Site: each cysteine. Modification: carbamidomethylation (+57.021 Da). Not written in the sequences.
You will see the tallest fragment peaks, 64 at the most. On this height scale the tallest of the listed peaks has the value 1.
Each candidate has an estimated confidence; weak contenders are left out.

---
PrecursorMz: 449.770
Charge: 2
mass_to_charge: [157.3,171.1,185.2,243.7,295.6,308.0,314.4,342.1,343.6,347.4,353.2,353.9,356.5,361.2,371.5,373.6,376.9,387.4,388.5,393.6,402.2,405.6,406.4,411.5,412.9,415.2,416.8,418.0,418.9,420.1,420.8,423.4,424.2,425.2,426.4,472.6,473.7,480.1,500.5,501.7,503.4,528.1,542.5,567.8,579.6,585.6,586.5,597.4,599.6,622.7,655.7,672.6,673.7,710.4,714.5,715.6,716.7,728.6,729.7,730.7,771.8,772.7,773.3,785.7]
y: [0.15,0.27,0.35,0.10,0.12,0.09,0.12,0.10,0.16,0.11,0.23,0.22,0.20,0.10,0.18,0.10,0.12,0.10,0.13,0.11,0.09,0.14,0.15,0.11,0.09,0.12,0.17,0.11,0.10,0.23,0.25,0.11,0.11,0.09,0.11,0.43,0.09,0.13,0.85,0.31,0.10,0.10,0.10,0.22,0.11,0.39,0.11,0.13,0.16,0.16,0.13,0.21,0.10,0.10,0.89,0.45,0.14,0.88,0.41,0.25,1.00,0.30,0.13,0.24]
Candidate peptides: {"SPELGLLK(+42.01)": "almost certain"}
PTMs: acetylation on K8 | Calculated monoisotopic mass: 897.5171 Da | Precursor neutral mass: 897.525 Da | Order taken from the database: S1-P2, G5-L6, L7-K8
Ion assignments:
157.3,a2
185.2,b2
314.4,b3
472.6,y4
473.7,y4 M+1
579.6,b6-H2O
585.6,y5
586.5,y5 M+1
597.4,b6
714.5,y6
715.6,y6 M+1

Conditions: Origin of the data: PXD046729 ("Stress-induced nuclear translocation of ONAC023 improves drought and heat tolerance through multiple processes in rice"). The specimen is from Oryza sativa. The study asks how the rice NAC transcription factor ONAC023 is moved into the nucleus under drought and heat stress. Anti-FLAG immunoprecipitation followed by mass spectrometry was done on seedlings of a line overexpressing FLAG-tagged ONAC023 and on wild-type seedlings, after drought or heat stress, in two repeats, to find interacting proteins. MS used: LTQ Orbitrap Velos. Low-resolution MS/MS; allow 0.5 m/z on fragment masses.